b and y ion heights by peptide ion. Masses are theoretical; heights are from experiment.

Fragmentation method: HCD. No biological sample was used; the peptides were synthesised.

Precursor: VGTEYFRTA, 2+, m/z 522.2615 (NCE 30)
157.097   20 [b2]
191.103   6 [y2]
258.145   12 [b3]
347.204   13 [y3]
387.187   4 [b4]
427.214   1 [b7²⁺]
444.217   6 [y7²⁺]
472.727   1 [y8²⁺]
494.272   44 [y4]
657.336   100 [y5]
786.378   44 [y6]
853.420   2 [b7]
887.426   26 [y7]
944.447   69 [y8]

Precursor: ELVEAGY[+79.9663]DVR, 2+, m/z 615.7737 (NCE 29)
175.119   10 [y1]
243.134   55 [b2]
274.187   30 [y2]
342.202   11 [b3]
345.136   12 [y5²⁺]
380.655   4 [y6²⁺]
389.214   5 [y3]
445.176   1 [y7²⁺]
471.245   4 [b4]
494.710   8 [y8²⁺]
542.282   1 [b5]
632.244   7 [y4]
689.265   72 [y5]
760.303   100 [y6]
889.345   64 [y7]
988.414   50 [y8]
1101.498   1 [y9]

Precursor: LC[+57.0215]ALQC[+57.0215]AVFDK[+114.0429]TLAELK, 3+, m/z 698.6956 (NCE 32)
147.113   29 [y1]
260.197   40 [y2]
274.122   67 [b2]
345.159   64 [b3]
389.239   26 [y3]
458.243   11 [b4]
458.777   6 [y7²⁺]
460.277   37 [y4]
573.361   22 [y5]
586.302   12 [b5]
589.824   23 [y9²⁺]
639.359   8 [y10²⁺]
674.408   46 [y6]
674.877   5 [y11²⁺]
746.332   10 [b6]
754.893   12 [y12²⁺]
817.370   17 [b7]
818.922   13 [y13²⁺]
875.464   20 [y14²⁺]
910.982   27 [y15²⁺]
990.998   11 [y16²⁺]
1031.573   54 [y8]
1178.642   100 [y9]
1277.710   43 [y10]
1348.747   23 [y11]
1508.778   27 [y12]

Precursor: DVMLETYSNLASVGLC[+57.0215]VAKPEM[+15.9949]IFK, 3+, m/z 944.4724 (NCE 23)
215.103   41 [b2]
346.143   82 [b3]
459.227   36 [b4]
588.270   23 [b5]
689.317   14 [b6]
704.870   5 [y12²⁺]
780.396   23 [y6]
797.920   14 [y14²⁺]
833.439   32 [y15²⁺]
889.981   14 [y16²⁺]
908.491   5 [y7]
947.002   27 [y17²⁺]
990.518   77 [y18²⁺]
1072.050   59 [y19²⁺]
1122.574   95 [y20²⁺]
1187.095   100 [y21²⁺]
1243.637   45 [y22²⁺]
1309.157   14 [y23²⁺]

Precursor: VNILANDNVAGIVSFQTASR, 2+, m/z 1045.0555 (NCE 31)
175.119   11 [y1]
214.119   89 [b2]
262.151   10 [y2]
327.203   75 [b3]
333.188   12 [y3]
434.236   21 [y4]
440.287   14 [b4]
511.324   11 [b5]
562.294   19 [y5]
625.367   4 [b6]
709.363   17 [y6]
740.394   7 [b7]
796.395   67 [y7]
854.437   8 [b8]
895.463   64 [y8]
953.505   13 [b9]
1008.547   14 [y9]
1024.542   3 [b10]
1065.569   73 [y10]
1081.564   3 [b11]
1136.606   100 [y11]
1194.648   3 [b12]
1235.674   19 [y12]
1349.717   22 [y13]
1464.744   13 [y14]
1578.787   23 [y15]
1649.824   18 [y16]
1762.908   5 [y17]